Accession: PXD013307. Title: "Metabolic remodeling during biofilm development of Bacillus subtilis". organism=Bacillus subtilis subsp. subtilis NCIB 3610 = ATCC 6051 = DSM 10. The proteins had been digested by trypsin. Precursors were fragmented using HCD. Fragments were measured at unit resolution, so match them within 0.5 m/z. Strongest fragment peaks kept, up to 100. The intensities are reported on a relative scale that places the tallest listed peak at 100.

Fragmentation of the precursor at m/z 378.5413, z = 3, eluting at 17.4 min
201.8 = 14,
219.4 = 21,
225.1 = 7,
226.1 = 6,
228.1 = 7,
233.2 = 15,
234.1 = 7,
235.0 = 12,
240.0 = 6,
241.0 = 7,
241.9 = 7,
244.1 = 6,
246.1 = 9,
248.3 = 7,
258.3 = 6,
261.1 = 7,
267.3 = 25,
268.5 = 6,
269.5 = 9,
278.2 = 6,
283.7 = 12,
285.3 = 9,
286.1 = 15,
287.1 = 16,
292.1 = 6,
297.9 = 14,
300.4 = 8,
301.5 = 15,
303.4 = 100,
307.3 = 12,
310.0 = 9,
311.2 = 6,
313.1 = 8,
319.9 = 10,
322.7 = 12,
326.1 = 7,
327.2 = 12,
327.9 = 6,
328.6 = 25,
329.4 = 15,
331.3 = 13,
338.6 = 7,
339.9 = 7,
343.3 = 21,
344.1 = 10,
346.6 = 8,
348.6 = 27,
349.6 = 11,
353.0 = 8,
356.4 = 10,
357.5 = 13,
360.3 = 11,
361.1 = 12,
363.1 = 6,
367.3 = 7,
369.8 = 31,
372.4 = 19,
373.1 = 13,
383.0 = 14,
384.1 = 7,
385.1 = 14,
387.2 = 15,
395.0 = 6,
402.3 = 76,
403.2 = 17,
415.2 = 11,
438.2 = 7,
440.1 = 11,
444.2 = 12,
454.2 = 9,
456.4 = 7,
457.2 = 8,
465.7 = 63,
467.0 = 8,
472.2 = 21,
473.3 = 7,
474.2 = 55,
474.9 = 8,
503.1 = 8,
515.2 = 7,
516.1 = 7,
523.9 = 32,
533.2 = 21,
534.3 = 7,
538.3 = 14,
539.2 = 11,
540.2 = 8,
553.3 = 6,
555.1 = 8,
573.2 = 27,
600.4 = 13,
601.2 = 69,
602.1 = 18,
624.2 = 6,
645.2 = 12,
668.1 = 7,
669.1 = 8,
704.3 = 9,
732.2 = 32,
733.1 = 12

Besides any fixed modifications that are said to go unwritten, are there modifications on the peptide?
No, nothing to report.

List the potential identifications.
SVREEMVKR
Estimated confidence: 99%

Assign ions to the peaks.
267.3 (y4++); 303.4 (y2); 343.3 (b3); 402.3 (y3); 403.2 (y3 isotope); 472.2 (b4); 473.3 (b4 isotope); 474.2 (y7++); 523.9 (y8++); 533.2 (y4); 534.3 (y4 isotope); 601.2 (b5); 602.1 (b5 isotope); 732.2 (b6); 733.1 (b6 isotope)

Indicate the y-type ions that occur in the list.
y2, y3, y4, y7 and y8.

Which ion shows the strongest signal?
The peak at m/z 303.4 is the ion y2, which here means the last 2 residues (KR), charge 1+.